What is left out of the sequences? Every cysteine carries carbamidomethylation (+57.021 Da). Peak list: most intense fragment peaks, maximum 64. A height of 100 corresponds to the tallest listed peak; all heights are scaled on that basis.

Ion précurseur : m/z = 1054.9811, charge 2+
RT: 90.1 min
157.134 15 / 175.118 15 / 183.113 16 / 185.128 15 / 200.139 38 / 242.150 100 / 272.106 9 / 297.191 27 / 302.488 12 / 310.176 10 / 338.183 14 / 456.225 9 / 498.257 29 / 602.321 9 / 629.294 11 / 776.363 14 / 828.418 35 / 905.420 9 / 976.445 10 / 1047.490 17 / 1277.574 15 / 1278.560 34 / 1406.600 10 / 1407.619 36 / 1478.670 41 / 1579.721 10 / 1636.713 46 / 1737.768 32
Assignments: 310.176 [y2], 498.257 [y4], 629.294 [y5], 776.363 [y6], 905.420 [y7], 976.445 [y8], 1047.490 [y9], 1277.574 [y11], 1406.600 [y12], 185.128 [b2], 242.150 [b3], 456.225 [b5-H2O], 157.134 [a2]
Candidate sequences:
  LAGMTGTAETEAAEFMSTYK, very strong
Molecular formula: C90H141N21O33S2; Precursor error: +1.6 ppm; Intensity explained: 41%; Bond coverage: 11 of 19; Precursor neutral mass: 2107.948 Da

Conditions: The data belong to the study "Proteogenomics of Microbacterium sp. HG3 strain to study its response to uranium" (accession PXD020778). Taxonomy: Microbacterium sp. Conditions of this sample: strain: HG3. The proteins were cleaved with trypsin. What were the spectra measured on? Q Exactive HF.